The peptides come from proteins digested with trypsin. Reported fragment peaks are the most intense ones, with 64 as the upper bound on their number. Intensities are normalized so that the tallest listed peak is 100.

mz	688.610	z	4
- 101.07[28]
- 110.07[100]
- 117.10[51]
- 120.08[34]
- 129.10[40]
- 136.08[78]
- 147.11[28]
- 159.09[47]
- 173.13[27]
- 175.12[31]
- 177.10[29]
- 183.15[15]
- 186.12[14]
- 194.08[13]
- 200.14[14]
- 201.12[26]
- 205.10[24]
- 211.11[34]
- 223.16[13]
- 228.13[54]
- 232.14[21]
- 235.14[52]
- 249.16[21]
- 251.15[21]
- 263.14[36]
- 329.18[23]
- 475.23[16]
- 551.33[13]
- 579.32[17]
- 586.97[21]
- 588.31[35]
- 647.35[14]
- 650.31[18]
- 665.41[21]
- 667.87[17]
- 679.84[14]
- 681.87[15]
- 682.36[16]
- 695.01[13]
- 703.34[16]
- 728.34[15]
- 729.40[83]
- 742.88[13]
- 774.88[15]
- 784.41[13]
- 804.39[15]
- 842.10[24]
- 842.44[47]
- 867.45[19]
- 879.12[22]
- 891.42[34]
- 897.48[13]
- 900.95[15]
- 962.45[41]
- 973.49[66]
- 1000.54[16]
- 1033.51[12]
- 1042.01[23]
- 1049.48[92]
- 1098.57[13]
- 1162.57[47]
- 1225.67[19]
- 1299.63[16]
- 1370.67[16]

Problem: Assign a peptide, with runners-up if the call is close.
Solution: VQSLQLHPDLHLAHLSASTDLNEGR - 99%

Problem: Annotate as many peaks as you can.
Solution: 175.12 is y1+ | 232.14 is y2+ | 475.23 is y4+ | 588.31 is y5+ | 703.34 is y6+ | 804.39 is y7+ | 891.42 is y8+ | 962.45 is y9+ | 1049.48 is y10+ | 1162.57 is y11+ | 1299.63 is y12+ | 650.31 is y12++ | 1370.67 is y13+ | 867.45 is y16++ | 973.49 is y18++ | 1042.01 is y19++ | 695.01 is y19+++ | 1098.57 is y20++ | 842.10 is y23+++ | 228.13 is b2+ | 1033.51 is y19-NH3++ | 211.11 is b2-NH3+ | 200.14 is a2+ | 173.13 is SL-CO internal | 201.12 is SL internal | 223.16 is LH-CO internal | 251.15 is LH internal | 329.18 is QSL internal | 647.35 is PDLHLA internal | 101.07 is imm(Q) | 110.07 is imm(H) | 842.44 is y23+++ iso1

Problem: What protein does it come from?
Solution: DENN domain-containing protein 3 (Dennd3, A2RT67), residues 402 to 426.